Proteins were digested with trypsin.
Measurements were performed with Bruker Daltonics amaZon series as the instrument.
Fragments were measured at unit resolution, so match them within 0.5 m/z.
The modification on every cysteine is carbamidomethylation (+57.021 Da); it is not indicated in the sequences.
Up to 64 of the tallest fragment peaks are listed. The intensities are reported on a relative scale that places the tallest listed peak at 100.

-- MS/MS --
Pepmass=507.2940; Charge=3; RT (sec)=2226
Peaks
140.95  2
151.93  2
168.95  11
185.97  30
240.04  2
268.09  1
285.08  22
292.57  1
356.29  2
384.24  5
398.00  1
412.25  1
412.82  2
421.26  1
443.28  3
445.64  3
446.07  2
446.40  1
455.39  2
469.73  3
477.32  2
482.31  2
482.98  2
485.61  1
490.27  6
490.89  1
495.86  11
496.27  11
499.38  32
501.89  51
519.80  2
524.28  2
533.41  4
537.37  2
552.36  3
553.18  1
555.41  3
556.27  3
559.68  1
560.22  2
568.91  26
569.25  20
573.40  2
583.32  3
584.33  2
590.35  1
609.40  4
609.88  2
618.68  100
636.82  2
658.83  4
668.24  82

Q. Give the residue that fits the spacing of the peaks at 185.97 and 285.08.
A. With a residue mass of 99.07, valine (V) matches the gap of 99.11.

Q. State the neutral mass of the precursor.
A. The value is 1518.860 Da, the product of (m/z − 1.00728) and 3.

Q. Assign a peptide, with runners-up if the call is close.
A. GQVVAKPGSITPHTK (99%)

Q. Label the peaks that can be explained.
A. 482.31 -> y4, 533.41 -> y10^2, 568.91 -> y11^2, 618.68 -> y12^2, 668.24 -> y13^2, 185.97 -> b2, 285.08 -> b3, 384.24 -> b4, 609.40 -> y12-18^2, 658.83 -> y13-18^2, 168.95 -> b2-17

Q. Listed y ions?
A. y4, y10, y11, y12 and y13.